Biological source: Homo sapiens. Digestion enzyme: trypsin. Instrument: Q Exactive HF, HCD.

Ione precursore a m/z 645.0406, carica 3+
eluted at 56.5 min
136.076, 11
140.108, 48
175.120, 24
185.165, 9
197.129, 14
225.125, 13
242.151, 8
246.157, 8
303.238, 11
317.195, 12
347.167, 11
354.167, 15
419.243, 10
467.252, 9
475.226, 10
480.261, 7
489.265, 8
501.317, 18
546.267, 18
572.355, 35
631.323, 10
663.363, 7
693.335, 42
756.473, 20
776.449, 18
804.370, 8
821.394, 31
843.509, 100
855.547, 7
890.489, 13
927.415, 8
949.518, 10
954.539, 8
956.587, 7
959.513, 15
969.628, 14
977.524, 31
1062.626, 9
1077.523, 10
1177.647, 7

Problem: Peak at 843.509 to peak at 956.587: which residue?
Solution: The spacing comes out at 113.078. That corresponds to leucine or isoleucine (L/I), residue mass 113.084.

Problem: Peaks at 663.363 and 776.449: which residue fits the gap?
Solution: They sit 113.086 apart, and that matches leucine or isoleucine (L/I) (residue mass 113.084).

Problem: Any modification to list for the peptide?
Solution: Yes, the peptide is modified: propionylation on K11 and propionylation on K13.

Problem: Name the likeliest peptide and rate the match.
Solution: YVRPFLNSISK[Propionyl]AK[Propionyl]AAR
How sure: 90%

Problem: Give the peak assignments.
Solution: 175.12: y1 +R, 246.16: y2 +A, 317.20: y3 +A, 501.32: y4 +K[Propionyl], 572.36: y5 +A, 756.47: y6 +K[Propionyl], 843.51: y7 +S, 956.59: y8 +I, 419.24: b3 +YVR, 663.36: b5 +PF, 776.45: b6 +L, 890.49: b7 +N, 977.52: b8 +S, 489.27: b8^2, 1177.65: b10 +IS, 959.51: b8-H2O, 480.26: b8-H2O^2, 136.08: immonium Y

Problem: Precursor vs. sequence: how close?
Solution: The calculated value is m/z 645.0388, and the resulting error is +2.8 ppm.

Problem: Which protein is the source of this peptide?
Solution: 26S proteasome non-ATPase regulatory subunit 11 (PSMD11, O00231), residues 72 to 87.